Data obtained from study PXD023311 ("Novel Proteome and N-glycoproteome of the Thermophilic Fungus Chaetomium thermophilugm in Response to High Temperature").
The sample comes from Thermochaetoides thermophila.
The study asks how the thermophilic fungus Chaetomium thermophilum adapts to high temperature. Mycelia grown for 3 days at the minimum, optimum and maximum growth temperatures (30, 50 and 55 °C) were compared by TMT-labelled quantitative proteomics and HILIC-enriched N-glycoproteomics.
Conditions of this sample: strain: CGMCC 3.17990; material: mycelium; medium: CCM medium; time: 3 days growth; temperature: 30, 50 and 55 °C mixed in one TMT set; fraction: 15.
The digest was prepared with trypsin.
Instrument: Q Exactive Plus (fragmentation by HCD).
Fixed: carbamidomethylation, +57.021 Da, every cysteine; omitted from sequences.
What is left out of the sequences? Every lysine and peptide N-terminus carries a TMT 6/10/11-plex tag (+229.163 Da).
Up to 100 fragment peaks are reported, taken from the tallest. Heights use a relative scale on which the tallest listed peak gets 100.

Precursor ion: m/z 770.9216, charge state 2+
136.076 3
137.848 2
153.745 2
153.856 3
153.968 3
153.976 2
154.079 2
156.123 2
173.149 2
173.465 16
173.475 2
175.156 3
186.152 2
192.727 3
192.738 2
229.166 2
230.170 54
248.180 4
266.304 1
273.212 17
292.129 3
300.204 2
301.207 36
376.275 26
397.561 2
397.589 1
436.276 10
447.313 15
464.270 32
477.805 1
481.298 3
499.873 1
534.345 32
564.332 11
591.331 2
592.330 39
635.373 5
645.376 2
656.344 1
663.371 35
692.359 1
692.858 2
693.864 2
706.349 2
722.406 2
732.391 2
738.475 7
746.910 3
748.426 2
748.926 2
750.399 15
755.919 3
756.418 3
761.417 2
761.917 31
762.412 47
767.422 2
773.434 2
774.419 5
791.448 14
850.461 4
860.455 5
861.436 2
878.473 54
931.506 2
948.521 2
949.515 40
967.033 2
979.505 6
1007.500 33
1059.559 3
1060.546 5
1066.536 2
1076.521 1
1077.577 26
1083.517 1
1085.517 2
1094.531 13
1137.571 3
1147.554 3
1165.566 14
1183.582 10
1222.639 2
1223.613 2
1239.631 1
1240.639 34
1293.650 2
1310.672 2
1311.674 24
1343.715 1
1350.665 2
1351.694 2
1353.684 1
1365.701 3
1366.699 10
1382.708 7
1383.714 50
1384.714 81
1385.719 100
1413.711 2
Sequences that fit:
  AYQASQESAK, probability 0.99
Modified residues: only the fixed ones
Elemental formula: C61[13C]8H111N15[15N]2O22
Calculated monoisotopic mass: 1539.8299 Da
Matched intensity: 57%
Backbone bonds with an ion: 8 of 9
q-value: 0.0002
Precursor neutral mass: 1539.829 Da
Peak labels:
136.08 immonium Y
230.17 whole tag
273.21 a1
292.13 internal-YQ
301.21 b1
376.28 y1
436.28 a2
447.31 y2
464.27 b2
534.35 y3
564.33 a3
592.33 b3
635.37 a4
645.38 y4-H2O
663.37 b4
722.41 a5
732.39 b5-H2O
750.40 b5
761.92 precursor-H2O 2+
762.41 precursor-NH3 2+
773.43 y5-H2O
774.42 y5-NH3
791.45 y5
861.44 b6-NH3
931.51 y7-H2O
949.52 y7
979.51 a7
1007.50 b7
1059.56 y8-H2O
1060.55 y8-NH3
1066.54 a8
1076.52 b8-H2O
1077.58 y8
1094.53 b8
1137.57 a9
1147.55 b9-H2O
1165.57 b9
1223.61 y9-NH3
1240.64 y9